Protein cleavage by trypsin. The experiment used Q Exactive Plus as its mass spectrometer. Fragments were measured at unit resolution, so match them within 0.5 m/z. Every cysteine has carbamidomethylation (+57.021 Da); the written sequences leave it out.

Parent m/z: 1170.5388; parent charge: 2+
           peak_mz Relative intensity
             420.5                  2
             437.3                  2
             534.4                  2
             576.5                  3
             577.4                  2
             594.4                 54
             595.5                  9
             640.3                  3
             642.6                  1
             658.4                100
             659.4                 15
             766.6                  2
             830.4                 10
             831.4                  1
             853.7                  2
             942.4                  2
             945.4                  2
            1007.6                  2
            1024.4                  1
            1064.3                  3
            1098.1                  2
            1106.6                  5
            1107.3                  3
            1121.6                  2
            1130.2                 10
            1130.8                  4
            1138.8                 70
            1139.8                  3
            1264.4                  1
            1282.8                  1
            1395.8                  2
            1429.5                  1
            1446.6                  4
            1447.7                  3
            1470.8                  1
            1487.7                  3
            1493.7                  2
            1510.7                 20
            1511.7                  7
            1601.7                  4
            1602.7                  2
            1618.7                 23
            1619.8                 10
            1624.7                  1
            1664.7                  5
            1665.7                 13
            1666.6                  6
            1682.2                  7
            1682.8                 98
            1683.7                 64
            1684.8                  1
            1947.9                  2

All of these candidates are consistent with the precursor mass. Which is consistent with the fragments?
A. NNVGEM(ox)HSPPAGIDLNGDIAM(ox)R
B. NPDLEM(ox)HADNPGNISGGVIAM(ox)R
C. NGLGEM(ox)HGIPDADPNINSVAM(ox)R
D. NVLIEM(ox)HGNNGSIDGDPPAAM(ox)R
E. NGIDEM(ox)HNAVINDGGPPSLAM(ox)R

D, that is, NVLIEM(ox)HGNNGSIDGDPPAAM(ox)R. The matched b and y ions number 3 for A, 6 for B, 2 for C, 15 for D and 3 for E.

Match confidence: 0.99
Fragment ions: 640.3 = y6-H2O, 658.4 = y6, 659.4 = y6 isotope, 830.4 = y8, 831.4 = y8 isotope, 945.4 = y9, 1121.6 = b10-NH3, 1138.8 = b10, 1139.8 = b10 isotope, 1395.8 = b13, 1487.7 = y15, 1493.7 = b14-NH3, 1510.7 = b14, 1511.7 = b14 isotope, 1664.7 = b16-H2O, 1665.7 = b16-NH3, 1666.6 = b16-NH3 isotope, 1682.8 = b16, 1683.7 = b16 isotope, 1947.9 = b19